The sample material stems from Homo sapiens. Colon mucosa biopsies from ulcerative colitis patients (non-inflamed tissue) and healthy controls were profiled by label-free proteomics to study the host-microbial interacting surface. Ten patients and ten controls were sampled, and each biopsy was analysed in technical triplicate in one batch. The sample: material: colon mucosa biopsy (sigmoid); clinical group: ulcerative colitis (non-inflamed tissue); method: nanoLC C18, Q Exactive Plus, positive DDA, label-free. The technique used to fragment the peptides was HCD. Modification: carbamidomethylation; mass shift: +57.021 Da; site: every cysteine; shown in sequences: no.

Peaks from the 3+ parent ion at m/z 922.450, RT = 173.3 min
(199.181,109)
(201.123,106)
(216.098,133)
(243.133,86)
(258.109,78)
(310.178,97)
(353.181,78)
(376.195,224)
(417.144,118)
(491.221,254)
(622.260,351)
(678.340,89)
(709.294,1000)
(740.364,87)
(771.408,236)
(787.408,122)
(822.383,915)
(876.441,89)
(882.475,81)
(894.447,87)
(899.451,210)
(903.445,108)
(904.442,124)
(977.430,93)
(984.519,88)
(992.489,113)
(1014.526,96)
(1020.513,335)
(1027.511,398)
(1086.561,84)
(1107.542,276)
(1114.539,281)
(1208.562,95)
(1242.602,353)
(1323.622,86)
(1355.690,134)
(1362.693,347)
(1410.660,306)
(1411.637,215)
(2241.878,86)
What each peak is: 376.195 y3 | 491.221 y4 | 622.260 y5 | 709.294 y6 | 822.383 y7 | 1020.513 y9 | 1107.542 y10 | 1323.622 y12 | 1410.660 y13 | 899.451 b7 | 1027.511 b8 | 1114.539 b9 | 1242.602 b10 | 1355.690 b11 | 678.340 b11²⁺ | 903.445 y8-H2O | 201.123 internal IS | 216.098 internal QS | 243.133 internal EI | 904.442 y8-H2O isotope
Candidates, best first:
1. EEEIRELQSQISDTSVVLSMDNSR (confidence 99%)
Mods: none
Monoisotopic mass: 2764.3185 Da
Backbone bonds with an ion: 13 of 23
Taxon: Homo sapiens
Measured neutral mass: 2764.328 Da